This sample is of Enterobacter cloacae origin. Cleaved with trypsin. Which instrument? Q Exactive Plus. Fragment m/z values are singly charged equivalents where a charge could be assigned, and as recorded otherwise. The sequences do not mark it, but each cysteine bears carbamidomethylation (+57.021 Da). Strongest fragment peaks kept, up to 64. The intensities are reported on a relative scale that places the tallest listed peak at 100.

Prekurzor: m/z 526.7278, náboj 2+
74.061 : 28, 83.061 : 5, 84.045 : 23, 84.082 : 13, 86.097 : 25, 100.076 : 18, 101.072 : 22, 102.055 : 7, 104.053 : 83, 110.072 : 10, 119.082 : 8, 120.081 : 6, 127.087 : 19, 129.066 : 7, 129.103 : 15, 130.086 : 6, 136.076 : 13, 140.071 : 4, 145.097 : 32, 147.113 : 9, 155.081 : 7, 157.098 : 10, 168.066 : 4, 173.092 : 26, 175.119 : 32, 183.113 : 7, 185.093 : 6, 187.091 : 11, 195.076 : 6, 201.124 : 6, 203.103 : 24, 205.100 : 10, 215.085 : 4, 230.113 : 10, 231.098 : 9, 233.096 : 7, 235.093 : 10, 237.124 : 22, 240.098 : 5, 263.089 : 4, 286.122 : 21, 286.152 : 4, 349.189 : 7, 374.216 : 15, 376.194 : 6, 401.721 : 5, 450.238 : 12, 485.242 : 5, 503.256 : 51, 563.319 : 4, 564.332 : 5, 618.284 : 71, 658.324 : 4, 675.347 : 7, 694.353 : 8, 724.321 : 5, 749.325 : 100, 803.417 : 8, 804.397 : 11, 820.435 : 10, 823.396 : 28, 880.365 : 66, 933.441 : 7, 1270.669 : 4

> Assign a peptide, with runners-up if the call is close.
1) ATMMDEAQR, 0.99

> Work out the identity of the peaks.
74.061 [imm T] | 84.045 [imm E-H2O] | 101.072 [imm Q] | 102.055 [imm E] | 104.053 [imm M] | 145.097 [a2+] | 155.081 [b2-H2O+] | 173.092 [b2+] | 175.119 [y1+] | 205.100 [internal-TM-CO] | 215.085 [internal-TM-H2O] | 233.096 [internal-TM] | 235.093 [internal-MM-CO] | 263.089 [internal-MM] | 286.122 [b3-H2O+] | 286.152 [y2-NH3+] | 374.216 [y3+] | 485.242 [y4-H2O+] | 503.256 [y4+] | 618.284 [y5+] | 749.325 [y6+] | 880.365 [y7+]

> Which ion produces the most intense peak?
The peak at m/z 749.325 belongs to y6+, i.e. the last 6 residues (MDEAQR), charge 1+.

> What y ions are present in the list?
y1, y3, y4, y5, y6 and y7.

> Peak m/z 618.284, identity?
The ion at m/z 618.284 is y5+, corresponding to the last 5 residues (DEAQR), charge 1+.